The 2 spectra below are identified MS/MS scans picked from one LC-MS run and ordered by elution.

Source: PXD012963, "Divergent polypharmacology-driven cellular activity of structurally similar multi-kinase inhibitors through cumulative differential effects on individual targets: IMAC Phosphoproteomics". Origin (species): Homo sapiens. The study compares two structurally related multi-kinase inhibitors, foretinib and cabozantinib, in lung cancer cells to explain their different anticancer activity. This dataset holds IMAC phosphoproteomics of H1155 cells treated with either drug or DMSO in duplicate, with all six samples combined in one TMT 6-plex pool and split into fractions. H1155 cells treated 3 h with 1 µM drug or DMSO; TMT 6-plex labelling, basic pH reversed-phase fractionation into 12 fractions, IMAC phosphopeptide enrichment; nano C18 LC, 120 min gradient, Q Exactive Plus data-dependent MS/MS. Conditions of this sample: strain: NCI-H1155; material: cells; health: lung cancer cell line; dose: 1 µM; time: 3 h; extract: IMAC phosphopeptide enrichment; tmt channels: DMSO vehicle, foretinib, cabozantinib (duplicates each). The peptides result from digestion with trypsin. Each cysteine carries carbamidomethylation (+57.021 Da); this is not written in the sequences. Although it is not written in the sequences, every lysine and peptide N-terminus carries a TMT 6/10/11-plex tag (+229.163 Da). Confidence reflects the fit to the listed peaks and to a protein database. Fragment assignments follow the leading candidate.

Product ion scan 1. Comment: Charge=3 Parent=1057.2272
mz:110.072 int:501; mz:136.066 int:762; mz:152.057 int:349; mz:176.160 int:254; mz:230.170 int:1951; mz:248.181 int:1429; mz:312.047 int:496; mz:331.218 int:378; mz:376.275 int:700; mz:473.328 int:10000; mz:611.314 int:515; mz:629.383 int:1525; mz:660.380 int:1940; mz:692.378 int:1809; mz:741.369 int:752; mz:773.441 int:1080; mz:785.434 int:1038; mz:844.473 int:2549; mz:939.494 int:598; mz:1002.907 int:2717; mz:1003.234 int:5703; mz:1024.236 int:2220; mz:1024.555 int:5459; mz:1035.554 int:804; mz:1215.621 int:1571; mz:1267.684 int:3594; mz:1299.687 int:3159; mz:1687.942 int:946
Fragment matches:
m/z 376.275: y1
m/z 473.328: y2
m/z 629.383: y8²⁺
m/z 1687.942: y12
m/z 844.473: y12²⁺
m/z 331.218: b1
m/z 741.369: b10²⁺
m/z 773.441: b5-H3PO4
m/z 692.378: b10-H3PO4²⁺
m/z 1299.687: b20-H3PO4²⁺
m/z 1024.236: precursor-H3PO4³⁺
m/z 1035.554: precursor-CH4SO³⁺
m/z 611.314: internal PERLD
m/z 230.170: tag ion
Top candidate: TM(+15.99)IIS(+79.97)PERLDPFADGGKTPDPK selected as M+1
Confidence in the match: 0.85
Alternative assignments: T(+79.97)M(+15.99)IISPERLDPFADGGKTPDPK selected as M+1 [0.05]
These differ only in where the modification sits.
Explained intensity: 52% | Measured neutral mass: 3168.660 Da (M+1 peak)

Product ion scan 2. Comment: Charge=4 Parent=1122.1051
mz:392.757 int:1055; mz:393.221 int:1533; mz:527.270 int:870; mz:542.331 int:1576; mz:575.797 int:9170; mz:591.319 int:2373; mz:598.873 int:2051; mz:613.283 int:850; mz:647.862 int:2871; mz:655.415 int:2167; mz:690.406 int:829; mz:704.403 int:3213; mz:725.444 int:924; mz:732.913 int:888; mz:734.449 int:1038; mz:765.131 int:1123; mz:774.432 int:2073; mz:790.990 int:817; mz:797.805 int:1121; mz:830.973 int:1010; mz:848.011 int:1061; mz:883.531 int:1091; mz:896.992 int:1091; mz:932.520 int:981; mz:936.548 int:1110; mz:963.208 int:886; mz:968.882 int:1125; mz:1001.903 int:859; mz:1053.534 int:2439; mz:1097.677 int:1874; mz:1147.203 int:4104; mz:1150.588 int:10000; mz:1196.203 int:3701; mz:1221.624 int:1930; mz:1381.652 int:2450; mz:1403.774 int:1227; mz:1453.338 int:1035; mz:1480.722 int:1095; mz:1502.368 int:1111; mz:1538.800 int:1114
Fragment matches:
m/z 393.221: y3
m/z 1053.534: y9
m/z 527.270: y9²⁺
m/z 1150.588: y10
m/z 575.797: y10²⁺
m/z 1221.624: y11
m/z 1381.652: y12
m/z 1480.722: y13
m/z 1538.800: y27²⁺
m/z 591.319: b6²⁺
m/z 647.862: b7²⁺
m/z 704.403: b8²⁺
m/z 732.913: b9²⁺
m/z 896.992: b12²⁺
m/z 932.520: b13²⁺
m/z 1196.203: b16²⁺
m/z 797.805: b16³⁺
m/z 1001.903: b22³⁺
m/z 392.757: b3-H3PO4²⁺
m/z 542.331: b6-H3PO4²⁺
m/z 598.873: b7-H3PO4²⁺
m/z 655.415: b8-H3PO4²⁺
m/z 734.449: b10-H3PO4²⁺
m/z 774.432: b10-H2O²⁺
m/z 790.990: b11-H3PO4²⁺
m/z 830.973: b11-H2O²⁺
m/z 848.011: b12-H3PO4²⁺
m/z 883.531: b13-H3PO4²⁺
m/z 1097.677: b15-H3PO4²⁺
m/z 1147.203: b16-H3PO4²⁺
m/z 1453.338: b22-H3PO4²⁺
m/z 613.283: internal PADTEV
Top candidate: KQS(+79.97)LGELIGTLNAAKVPADTEVVCAPPTAYIDFAR selected as M+2
Confidence in the match: 0.99
Explained intensity: 89% | Measured neutral mass: 4484.391 Da (M+2 peak)